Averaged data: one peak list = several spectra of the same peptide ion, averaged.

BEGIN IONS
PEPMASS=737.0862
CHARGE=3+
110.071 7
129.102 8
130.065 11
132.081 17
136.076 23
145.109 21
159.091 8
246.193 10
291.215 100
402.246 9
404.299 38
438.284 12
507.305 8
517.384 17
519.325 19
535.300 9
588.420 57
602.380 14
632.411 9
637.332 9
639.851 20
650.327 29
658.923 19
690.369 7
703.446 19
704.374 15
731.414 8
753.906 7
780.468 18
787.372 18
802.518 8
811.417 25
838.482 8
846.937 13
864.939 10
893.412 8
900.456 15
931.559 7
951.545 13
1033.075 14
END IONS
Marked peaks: 136.076 is Y immonium, 145.109 is cleaved tag, 291.215 is y(1), 402.246 is K[+144.1021]E internal, 404.299 is y(2), 507.305 is a(3), 517.384 is y(3), 535.300 is b(3), 588.420 is y(4), 602.380 is y(8)++, 639.851 is b(8)++, 650.327 is b(4), 658.923 is y(9)++, 703.446 is y(5), 704.374 is b(9)++, 731.414 is p-NH3+++, 753.906 is b(10)++, 780.468 is y(11)++, 802.518 is y(6), 811.417 is b(11)++, 846.937 is b(12)++, 893.412 is b(6), 931.559 is y(7), 951.545 is y(14)++
Top hit: [+144.1021]-YNIDNELK[+144.1021]EVDALLK[+144.1021]
Confidence: confident
Modified residues: an iTRAQ 4-plex tag on the N-terminus, an iTRAQ 4-plex tag on K8 and an iTRAQ 4-plex tag on K15; Formula: C91[13C]9H165N22[15N]3O30; Monoisotopic mass: 2208.2367 Da; Cleavages seen: 12 of 14

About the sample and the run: Species: Plasmodium falciparum. Fragmentation used: HCD.